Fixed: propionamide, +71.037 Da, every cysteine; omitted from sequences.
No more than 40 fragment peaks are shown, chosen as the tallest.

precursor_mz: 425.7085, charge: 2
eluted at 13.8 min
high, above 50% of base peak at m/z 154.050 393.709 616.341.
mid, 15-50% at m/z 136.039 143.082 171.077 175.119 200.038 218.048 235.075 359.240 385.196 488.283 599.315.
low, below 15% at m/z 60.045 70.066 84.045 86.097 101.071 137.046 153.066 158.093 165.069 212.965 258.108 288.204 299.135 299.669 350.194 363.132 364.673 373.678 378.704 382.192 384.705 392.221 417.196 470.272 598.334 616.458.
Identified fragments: y5 (616.341); prec-CH4SO 2+ (393.709); b2-CH4SO (171.077); b2 (235.075); y4 (488.283); y3 (359.240); y1 (175.119); y5-NH3 (599.315); y6 2+ (382.192); y5-H2O 2+ (299.669); a1 (60.045); y2 (288.204); y6-CH4SO 2+ (350.194); y5-H2O (598.334); immonium Q (101.071); immonium L/I (86.097); y6-NH3 2+ (373.678); b3-CH4SO (299.135); immonium E-H2O (84.045); b3 (363.132); y4-H2O (470.272); prec-NH3 2+ (417.196); int QE (258.108); y1-NH3 (158.093)
Best candidate: SM[Oxidation]QEALR [confident]
Intensity explained: 64% | Backbone bonds with an ion: 6 of 6 | Order not fixed by the main ion series: none

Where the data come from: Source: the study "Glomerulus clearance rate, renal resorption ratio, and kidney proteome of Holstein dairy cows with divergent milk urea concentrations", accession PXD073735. Taxonomy: Bos taurus. Sample conditions: strain: German Holstein; material: kidney cortex and medulla; medium: total mixed ration, 15% crude protein. For digestion, trypsin was used. Spectrometer: Q Exactive HF.